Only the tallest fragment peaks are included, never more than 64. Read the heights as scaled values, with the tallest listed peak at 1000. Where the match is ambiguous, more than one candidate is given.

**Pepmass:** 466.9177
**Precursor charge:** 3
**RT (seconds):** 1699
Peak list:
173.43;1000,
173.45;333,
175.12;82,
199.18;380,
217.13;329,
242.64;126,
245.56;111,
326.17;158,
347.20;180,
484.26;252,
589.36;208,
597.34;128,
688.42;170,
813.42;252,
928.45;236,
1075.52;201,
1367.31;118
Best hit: LLPFDSEIHTAR
Certainty: firm, 99%
Other contenders: none
Theoretical neutral mass: 1397.7303 Da
Backbone bonds with an ion: 7 of 11
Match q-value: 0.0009
Source protein: Sulfatase (CD630_02120, Q18CV3)
Neutral mass: 1397.731 Da
Order not fixed by the main ion series: L1-P3, S6-E7, T10-A11
Assigned peaks: {"y1": 175.12, "a2": 199.18, "y4++": 242.64, "y3": 347.20, "y4": 484.26, "y5": 597.34, "y7": 813.42, "y8": 928.45, "y9": 1075.52}

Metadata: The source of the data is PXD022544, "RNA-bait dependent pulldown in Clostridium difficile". This one is from Clostridioides difficile 630. Protein digestion was performed with trypsin. These are HCD spectra acquired on Orbitrap Fusion.